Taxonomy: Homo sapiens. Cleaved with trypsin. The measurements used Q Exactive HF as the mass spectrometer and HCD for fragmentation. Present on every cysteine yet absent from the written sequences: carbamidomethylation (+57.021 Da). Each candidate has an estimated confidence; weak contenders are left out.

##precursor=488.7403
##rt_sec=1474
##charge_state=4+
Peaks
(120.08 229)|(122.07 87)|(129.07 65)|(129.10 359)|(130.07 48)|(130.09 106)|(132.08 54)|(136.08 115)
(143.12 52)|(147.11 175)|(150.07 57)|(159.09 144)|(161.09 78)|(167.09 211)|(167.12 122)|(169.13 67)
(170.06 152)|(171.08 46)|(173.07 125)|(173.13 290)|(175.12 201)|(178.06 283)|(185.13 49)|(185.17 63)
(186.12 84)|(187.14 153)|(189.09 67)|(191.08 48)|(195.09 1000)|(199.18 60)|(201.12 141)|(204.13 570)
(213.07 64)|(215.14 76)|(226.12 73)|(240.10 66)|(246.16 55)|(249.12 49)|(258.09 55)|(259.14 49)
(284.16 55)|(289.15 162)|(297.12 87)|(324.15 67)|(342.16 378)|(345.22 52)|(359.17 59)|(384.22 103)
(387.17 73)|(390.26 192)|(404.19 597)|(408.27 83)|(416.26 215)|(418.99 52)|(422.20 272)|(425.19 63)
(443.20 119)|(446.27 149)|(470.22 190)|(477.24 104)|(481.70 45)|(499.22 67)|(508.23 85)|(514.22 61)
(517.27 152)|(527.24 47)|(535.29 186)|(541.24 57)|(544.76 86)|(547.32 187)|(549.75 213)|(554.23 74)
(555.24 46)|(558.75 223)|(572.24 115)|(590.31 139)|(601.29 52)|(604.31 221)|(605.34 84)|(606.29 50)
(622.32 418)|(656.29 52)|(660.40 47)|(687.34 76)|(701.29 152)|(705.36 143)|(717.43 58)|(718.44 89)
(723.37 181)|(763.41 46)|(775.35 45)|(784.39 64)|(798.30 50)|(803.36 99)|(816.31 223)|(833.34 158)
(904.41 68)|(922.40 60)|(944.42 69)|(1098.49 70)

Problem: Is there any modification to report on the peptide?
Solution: Yes, this peptide carries dioxidation on W15.

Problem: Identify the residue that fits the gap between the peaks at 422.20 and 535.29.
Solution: The residue mass of leucine or isoleucine (L/I) is 113.08, which matches the gap of 113.09.

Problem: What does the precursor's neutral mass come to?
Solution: The expression (m/z − 1.00728) × 4 evaluates to 1950.932 Da.

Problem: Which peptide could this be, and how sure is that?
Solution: GHFTEEDKATITSLW[Dioxidation]GK (confidence 90%)

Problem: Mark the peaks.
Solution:
mz,ion
147.11,y1
204.13,y2
422.20,y3
535.29,y4
622.32,y5
723.37,y6
195.09,b2
342.16,b3
443.20,b4
572.24,b5
701.29,b6
816.31,b7
944.42,b8
508.23,b9^2
558.75,b10^2
129.10,y1-H2O
130.09,y1-NH3
186.12,y2-H2O
404.19,y3-H2O
604.31,y5-H2O
705.36,y6-H2O
324.15,b3-H2O
425.19,b4-H2O
798.30,b7-H2O
499.22,b9-H2O^2
1098.49,b10-H2O
549.75,b10-H2O^2
606.29,b11-H2O^2
167.09,a2
161.09,int. TS-CO
171.08,int. TS-H2O
173.13,int. SL-CO
187.14,int. TI-CO
189.09,int. TS
201.12,int. SL
215.14,int. TI
249.12,int. FT
120.08,imm(F)
159.09,imm(W)

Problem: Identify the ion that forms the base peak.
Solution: Ion b2 is the peak at m/z 195.09: the first 2 residues (GH), charge 1+.

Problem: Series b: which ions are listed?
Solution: b2, b3, b4, b5, b6, b7, b8, b9 and b10.

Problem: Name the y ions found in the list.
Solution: y1, y2, y3, y4, y5 and y6.

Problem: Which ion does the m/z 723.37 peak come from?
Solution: m/z 723.37 is identified as y6, representing the last 6 residues (TSLWGK), charge 1+.